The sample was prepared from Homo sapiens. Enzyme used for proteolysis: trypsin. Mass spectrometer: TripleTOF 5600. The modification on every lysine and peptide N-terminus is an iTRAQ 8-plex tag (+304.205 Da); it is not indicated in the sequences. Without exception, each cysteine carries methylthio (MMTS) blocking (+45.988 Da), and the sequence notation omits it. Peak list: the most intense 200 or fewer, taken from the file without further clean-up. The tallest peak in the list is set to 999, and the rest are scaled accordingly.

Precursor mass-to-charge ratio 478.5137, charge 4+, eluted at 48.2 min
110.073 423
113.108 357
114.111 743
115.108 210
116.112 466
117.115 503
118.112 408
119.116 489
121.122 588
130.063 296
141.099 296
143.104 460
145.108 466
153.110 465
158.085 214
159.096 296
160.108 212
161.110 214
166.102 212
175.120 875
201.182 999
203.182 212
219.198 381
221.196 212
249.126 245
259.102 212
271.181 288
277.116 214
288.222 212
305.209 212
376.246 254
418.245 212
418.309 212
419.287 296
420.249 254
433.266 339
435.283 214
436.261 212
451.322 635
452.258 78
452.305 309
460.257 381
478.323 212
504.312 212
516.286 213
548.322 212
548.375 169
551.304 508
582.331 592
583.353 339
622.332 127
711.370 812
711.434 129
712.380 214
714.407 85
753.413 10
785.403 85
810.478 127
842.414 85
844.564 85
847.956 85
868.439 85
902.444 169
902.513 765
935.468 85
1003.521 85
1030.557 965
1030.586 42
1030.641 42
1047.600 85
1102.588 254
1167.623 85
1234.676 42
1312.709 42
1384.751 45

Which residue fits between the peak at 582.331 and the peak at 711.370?
Peak-to-peak difference 129.039; matches glutamate (E), residue mass 129.043.

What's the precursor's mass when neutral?
Taking the proton mass 1.00728 off the m/z and then multiplying by 4 gives 1910.026 Da.

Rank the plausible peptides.
RPQTDQAVEFFIR, fairly confident

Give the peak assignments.
y1 (175.120), y4 (582.331), y5 (711.370), b5 (902.513), b6 (1030.557), b7^2 (551.304), y2-17 (271.181), y3-17 (418.245), tag reporter (113.108), tag reporter (114.111), tag reporter (115.108), tag reporter (116.112), tag reporter (117.115), tag reporter (118.112), tag reporter (119.116), tag reporter (121.122)

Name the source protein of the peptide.
Stromal membrane-associated protein 1 (SMAP1, Q8IYB5), residues 108 to 120.

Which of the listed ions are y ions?
y1, y4 and y5.

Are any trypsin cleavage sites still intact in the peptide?
Missed cleavages: none.